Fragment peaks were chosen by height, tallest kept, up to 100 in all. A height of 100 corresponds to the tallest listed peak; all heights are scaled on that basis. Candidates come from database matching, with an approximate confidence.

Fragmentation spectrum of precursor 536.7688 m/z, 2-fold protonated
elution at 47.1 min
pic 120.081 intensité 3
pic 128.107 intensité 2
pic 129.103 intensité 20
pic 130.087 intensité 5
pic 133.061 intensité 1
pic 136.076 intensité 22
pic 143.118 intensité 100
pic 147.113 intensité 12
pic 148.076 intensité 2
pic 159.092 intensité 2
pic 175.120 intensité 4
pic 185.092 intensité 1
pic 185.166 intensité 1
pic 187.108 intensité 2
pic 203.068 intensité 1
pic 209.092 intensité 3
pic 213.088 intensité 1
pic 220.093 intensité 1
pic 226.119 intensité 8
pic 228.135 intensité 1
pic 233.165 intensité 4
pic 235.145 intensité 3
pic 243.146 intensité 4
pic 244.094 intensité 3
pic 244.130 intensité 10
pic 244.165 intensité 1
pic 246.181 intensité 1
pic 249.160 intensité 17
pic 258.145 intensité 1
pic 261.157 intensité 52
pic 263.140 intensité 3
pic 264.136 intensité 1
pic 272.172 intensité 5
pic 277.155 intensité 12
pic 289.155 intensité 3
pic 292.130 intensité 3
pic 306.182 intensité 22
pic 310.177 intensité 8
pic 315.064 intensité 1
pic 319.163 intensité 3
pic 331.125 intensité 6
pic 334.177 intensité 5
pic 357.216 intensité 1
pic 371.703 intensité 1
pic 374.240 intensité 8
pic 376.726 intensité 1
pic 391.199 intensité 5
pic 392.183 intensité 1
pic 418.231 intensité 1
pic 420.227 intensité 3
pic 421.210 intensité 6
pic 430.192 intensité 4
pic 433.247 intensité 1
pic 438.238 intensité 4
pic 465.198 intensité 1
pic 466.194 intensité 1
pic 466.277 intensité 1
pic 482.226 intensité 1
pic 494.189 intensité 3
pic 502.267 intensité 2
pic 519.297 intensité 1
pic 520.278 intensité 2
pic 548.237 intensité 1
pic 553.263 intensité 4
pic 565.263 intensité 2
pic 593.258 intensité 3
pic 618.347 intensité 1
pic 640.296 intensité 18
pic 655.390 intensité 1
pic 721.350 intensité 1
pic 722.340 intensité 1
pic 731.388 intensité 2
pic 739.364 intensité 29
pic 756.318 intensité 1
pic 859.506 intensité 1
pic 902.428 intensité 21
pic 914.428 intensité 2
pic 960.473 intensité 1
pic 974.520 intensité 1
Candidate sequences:
1) [+57.0215]-IYVSDQYK (confidence 85%)
Modifications: carbamidomethylation on the N-terminus
Molecular formula: C49H73N11O16
Calculated mass: 1071.5237 Da
Share of listed intensity explained: 63%
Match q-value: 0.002
Protein: Antichymotrypsin-1 (Q03383)
Peak annotations:
  129.103 y1-H2O
  130.087 y1-NH3
  136.076 Y immonium
  143.118 a1
  147.113 y1
  187.108 internal VS
  203.068 internal SD
  235.145 internal YV-CO
  244.094 internal DQ
  263.140 internal YV
  264.136 internal QY-CO
  292.130 internal QY
  306.182 a2
  310.177 y2
  331.125 internal SDQ
  334.177 b2
  420.227 y3-H2O
  421.210 y3-NH3
  430.192 internal VSDQ
  433.247 b3
  438.238 y3
  465.198 internal YVSD
  494.189 internal SDQY
  502.267 b4-H2O
  520.278 b4
  553.263 y4
  640.296 y5
  721.350 y6-H2O
  722.340 y6-NH3
  739.364 y6
  902.428 y7

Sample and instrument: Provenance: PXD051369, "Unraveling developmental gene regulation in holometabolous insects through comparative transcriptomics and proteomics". Taxonomy: Bombyx mori. The proteins were cleaved with trypsin. Which instrument and fragmentation? Orbitrap Exploris 480 and HCD.